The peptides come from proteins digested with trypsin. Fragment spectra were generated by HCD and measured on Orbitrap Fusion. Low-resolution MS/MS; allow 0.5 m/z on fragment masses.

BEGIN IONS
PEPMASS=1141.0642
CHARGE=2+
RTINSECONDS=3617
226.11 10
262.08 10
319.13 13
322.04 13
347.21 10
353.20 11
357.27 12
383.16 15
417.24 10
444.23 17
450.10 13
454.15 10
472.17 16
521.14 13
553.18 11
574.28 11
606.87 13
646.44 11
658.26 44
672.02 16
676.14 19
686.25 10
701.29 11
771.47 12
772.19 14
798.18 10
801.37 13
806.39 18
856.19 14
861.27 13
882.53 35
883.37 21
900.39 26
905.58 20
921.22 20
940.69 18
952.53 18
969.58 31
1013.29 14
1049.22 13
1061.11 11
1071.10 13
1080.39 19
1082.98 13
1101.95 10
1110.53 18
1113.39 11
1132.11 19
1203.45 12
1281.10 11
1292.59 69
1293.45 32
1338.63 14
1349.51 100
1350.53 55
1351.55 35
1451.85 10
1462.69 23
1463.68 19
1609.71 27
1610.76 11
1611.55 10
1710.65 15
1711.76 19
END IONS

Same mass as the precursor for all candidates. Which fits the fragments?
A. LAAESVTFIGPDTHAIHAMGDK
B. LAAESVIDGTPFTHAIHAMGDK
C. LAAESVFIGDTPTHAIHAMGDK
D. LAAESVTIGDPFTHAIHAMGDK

A - LAAESVTFIGPDTHAIHAMGDK. Count of matched b and y ions: 19 for A, 13 for B, 13 for C and 15 for D.

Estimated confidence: 0.99
Identified fragments: 262.08 [y2]; 319.13 [y3]; 444.23 [a5]; 450.10 [y4]; 454.15 [b5-H2O]; 472.17 [b5]; 521.14 [y5]; 553.18 [b6-H2O]; 658.26 [y6]; 771.47 [y7]; 801.37 [b8-H2O]; 905.58 [y17²⁺]; 1049.22 [y20²⁺]; 1080.39 [y10]; 1132.11 [precursor-H2O²⁺]; 1292.59 [y12]; 1293.45 [y12 13C]; 1349.51 [y13]; 1350.53 [y13 13C]; 1462.69 [y14]; 1463.68 [y14 13C]; 1609.71 [y15]; 1610.76 [y15 13C]; 1710.65 [y16]; 1711.76 [y16 13C]